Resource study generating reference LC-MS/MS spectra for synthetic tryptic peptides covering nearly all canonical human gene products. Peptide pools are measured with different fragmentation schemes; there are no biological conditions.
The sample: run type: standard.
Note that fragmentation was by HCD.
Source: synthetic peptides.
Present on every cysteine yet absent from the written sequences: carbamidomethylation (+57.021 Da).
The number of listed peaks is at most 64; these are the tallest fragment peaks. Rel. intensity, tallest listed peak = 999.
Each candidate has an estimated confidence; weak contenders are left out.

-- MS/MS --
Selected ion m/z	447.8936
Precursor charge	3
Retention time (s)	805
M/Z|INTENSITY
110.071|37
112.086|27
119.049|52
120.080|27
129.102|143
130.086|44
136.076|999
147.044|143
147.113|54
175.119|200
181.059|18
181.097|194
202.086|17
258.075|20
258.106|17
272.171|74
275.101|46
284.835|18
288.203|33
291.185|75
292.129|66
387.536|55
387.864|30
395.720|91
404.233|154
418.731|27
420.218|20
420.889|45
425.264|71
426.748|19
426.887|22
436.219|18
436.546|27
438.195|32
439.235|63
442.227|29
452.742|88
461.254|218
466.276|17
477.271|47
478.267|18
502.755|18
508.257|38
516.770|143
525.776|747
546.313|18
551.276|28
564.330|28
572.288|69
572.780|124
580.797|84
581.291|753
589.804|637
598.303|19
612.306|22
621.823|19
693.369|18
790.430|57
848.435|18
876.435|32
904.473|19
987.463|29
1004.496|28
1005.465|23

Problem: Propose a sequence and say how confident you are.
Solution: {"YQENPERHLR": "99%"}

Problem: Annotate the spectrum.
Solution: 175.119 [y1]; 288.203 [y2]; 425.264 [y3]; 291.185 [y4^2]; 404.233 [y6^2]; 461.254 [y7^2]; 525.776 [y8^2]; 589.804 [y9^2]; 292.129 [b2]; 790.430 [y6-17]; 395.720 [y6-17^2]; 904.473 [y7-17]; 452.742 [y7-17^2]; 516.770 [y8-18^2]; 580.797 [y9-18^2]; 581.291 [y9-17^2]; 275.101 [b2-17]; 258.106 [internal-QE]; 110.071 [Imm-H]; 112.086 [Imm-R-17]; 136.076 [Imm-Y]

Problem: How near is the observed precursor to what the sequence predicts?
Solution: That is an error of +0.3 ppm, since the calculated m/z is 447.8935.

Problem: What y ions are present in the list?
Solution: y1, y2, y3, y4, y6, y7, y8 and y9.

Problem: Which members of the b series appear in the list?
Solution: b2.

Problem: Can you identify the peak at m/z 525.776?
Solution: The peak at m/z 525.776 belongs to y8^2, i.e. the last 8 residues (ENPERHLR), charge 2+.